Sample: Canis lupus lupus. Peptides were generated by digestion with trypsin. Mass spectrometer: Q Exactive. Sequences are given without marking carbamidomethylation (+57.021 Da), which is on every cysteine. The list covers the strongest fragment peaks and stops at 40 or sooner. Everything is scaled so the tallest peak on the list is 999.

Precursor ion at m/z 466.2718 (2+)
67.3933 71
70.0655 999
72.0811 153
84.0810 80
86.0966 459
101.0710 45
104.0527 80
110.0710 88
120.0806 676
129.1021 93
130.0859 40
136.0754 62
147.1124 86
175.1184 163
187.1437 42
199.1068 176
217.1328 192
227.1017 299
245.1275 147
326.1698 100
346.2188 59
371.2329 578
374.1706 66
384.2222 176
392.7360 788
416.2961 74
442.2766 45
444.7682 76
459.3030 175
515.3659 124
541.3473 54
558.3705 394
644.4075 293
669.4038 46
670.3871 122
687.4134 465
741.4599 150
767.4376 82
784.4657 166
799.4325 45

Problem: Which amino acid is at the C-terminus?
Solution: Arginine (R)

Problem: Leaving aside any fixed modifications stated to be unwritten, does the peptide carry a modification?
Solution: Yes, namely carbamylation on K6.

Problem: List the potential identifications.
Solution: FPEVLK[+43.0058]R [good, 90%]

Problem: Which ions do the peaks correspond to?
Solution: 70.0655 is imm(P), 392.7360 is y6++, 120.0806 is imm(F), 687.4134 is y5, 86.0966 is imm(L/I), 558.3705 is y4, 227.1017 is internal PE, 217.1328 is a2, 199.1068 is internal PE-CO, 384.2222 is y6-NH3++, 459.3030 is y3, 784.4657 is y6, 175.1184 is y1, 72.0811 is imm(V), 245.1275 is b2, 670.3871 is y5-NH3, 326.1698 is internal PEV, 767.4376 is y6-NH3, 374.1706 is b3, 346.2188 is y2, 541.3473 is y4-NH3, 669.4038 is y5-H2O, 442.2766 is y3-NH3

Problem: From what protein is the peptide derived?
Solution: Creatine kinase B-type (CKB, P05124), residues 308 to 314 (shared; other genes: 2).

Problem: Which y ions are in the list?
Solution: y1, y2, y3, y4, y5 and y6.

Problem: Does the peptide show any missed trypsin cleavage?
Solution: No site was missed.